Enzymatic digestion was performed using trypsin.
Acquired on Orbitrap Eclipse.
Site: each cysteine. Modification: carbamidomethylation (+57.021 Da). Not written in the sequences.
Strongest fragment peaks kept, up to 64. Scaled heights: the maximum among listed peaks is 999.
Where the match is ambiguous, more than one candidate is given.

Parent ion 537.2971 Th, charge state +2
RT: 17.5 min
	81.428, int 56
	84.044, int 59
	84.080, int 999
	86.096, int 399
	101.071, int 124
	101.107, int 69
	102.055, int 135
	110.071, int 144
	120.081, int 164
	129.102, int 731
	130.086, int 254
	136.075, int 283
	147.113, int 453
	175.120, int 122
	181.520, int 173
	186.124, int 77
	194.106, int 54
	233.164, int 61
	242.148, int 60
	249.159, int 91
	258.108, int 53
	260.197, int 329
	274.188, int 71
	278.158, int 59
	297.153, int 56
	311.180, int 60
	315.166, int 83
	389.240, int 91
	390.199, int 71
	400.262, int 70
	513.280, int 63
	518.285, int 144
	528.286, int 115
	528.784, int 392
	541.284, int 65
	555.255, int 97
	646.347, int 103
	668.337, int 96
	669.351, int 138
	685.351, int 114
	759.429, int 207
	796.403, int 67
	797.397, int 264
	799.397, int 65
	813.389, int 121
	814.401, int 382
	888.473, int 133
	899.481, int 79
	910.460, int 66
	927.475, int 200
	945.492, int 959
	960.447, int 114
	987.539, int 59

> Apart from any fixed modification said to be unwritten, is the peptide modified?
None to report.

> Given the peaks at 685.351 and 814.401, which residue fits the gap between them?
The distance between the peaks is 129.050, which fits the residue mass of glutamate (E), 129.043.

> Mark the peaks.
y1 (147.11), y2 (260.20), y3 (389.24), y4 (518.29), y5 (646.35), y6 (759.43), y7 (888.47), y8 (945.49), b2 (186.12), b3 (315.17), b6 (685.35), b7 (814.40), b8 (927.48), y1-H2O (129.10), y1-NH3 (130.09), b3-H2O (297.15), b6-NH3 (668.34), b8-NH3 (910.46), a1 (101.11), a8 (899.48), parent-H2O++ (528.29), parent-NH3++ (528.78), internal QE (258.11), E-H2O immonium (84.04), K-NH3 immonium (84.08), L/I immonium (86.10), Q immonium (101.07), E immonium (102.06)

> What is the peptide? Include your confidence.
1) KGELQEELK (near certain, 99%)

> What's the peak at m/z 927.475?
m/z 927.475 corresponds to b8, i.e. the first 8 residues (KGELQEEL), charge 1+.